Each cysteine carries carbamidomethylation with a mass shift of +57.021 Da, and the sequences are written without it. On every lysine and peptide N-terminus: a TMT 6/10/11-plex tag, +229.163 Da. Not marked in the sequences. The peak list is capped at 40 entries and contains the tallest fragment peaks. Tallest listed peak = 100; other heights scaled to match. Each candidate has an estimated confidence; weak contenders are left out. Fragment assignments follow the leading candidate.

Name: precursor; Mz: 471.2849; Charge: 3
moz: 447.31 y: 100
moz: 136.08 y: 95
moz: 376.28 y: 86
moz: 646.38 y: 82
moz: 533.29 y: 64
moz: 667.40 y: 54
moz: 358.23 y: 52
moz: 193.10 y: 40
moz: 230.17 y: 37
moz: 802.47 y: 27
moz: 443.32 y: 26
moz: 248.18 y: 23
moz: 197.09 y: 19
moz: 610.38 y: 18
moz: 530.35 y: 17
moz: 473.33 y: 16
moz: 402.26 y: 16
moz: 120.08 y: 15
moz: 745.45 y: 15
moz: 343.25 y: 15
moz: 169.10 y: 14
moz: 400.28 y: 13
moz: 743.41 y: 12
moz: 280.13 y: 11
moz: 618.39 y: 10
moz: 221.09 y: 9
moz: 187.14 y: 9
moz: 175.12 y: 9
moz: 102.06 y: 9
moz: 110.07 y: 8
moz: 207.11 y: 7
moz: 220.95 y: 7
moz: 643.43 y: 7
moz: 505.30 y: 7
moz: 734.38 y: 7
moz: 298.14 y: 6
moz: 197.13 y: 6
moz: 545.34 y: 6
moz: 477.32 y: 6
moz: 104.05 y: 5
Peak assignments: 104.05 imm(M), 136.08 imm(Y), 193.10 int GY-CO, 221.09 int GY, 230.17 tag ion, 376.28 y1, 402.26 b2, 447.31 y2, 505.30 a3, 533.29 b3, 610.38 y3, 618.39 a4, 646.38 b4, 667.40 y4, 745.45 b5, 802.47 b6
Putative peptide: ATMLVGYAK (0.99)
Modifications: only the fixed ones; Calculated mass: 1410.8311 Da; Error: +1.3 ppm; Intensity explained: 68%; Backbone bonds with an ion: 7 of 8; Termini: one end was not made by the enzyme

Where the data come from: Source organism: Oceanidesulfovibrio marinus. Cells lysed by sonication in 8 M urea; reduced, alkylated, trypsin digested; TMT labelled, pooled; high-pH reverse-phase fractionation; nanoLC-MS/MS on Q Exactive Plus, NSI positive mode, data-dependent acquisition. Sample conditions: run type: fraction series; strain: CS1; material: cells. Enzymatic digestion was performed using trypsin. How were the spectra acquired? On Q Exactive Plus, using HCD.